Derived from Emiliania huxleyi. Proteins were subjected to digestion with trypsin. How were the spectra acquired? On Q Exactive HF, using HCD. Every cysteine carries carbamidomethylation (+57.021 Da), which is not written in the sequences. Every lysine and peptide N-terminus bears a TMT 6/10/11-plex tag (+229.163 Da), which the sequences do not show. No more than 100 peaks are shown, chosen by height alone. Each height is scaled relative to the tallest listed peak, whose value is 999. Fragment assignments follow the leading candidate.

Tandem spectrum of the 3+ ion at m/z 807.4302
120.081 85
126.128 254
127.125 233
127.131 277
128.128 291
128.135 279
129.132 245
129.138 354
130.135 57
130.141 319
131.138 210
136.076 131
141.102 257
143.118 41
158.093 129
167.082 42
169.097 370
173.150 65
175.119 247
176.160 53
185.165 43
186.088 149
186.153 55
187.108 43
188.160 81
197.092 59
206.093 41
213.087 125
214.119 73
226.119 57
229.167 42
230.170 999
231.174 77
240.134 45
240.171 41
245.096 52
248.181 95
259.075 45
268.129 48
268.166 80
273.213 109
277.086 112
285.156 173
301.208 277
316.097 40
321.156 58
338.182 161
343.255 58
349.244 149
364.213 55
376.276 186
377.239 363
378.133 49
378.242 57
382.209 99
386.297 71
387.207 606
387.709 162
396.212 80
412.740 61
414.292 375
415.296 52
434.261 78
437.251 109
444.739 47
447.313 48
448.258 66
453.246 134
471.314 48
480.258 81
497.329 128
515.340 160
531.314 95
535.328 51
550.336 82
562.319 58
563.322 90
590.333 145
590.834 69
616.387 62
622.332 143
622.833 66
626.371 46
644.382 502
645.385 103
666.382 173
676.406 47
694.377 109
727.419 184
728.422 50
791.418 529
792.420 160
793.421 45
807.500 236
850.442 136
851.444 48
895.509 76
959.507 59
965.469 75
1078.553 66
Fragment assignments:
tag reporter 126.128
tag reporter 127.125
tag reporter 127.131
tag reporter 128.128
tag reporter 128.135
tag reporter 129.132
tag reporter 129.138
tag reporter 130.135
tag reporter 130.141
tag reporter 131.138
immonium Y 136.076
y1-NH3 158.093
y1 175.119
cleaved tag 230.170
cleaved tag 13C 231.174
internal PAV 268.166
a1 273.213
internal AVN 285.156
b1 301.208
y2-NH3 321.156
y2 338.182
internal TEM(ox) 378.133
internal PAVN 382.209
a2 386.297
b2 414.292
b2 13C 415.296
y3 437.251
internal PAVNA 453.246
b3-H2O 497.329
b3 515.340
y4 550.336
a4 616.387
b4-H2O 626.371
b4 644.382
b4 13C 645.385
b5-CH4SO 727.419
b5-CH4SO 13C 728.422
b5 791.418
b5 13C 792.420
b5 13C2 793.421
y7 850.442
y7 13C 851.444
b7-CH4SO 895.509
b7 959.507
y8 965.469
y9 1078.553
Potential peptides: {"AITEM(ox)PAVNAVIDGNEIVYR": "99%"}
Precursor mass error: +2.8 ppm
Matched intensity: 60%
Bonds covered: 13 of 19
Neutral mass: 2419.269 Da
Order not shown by the fragments: P6-A7, V8-V11, G14-E16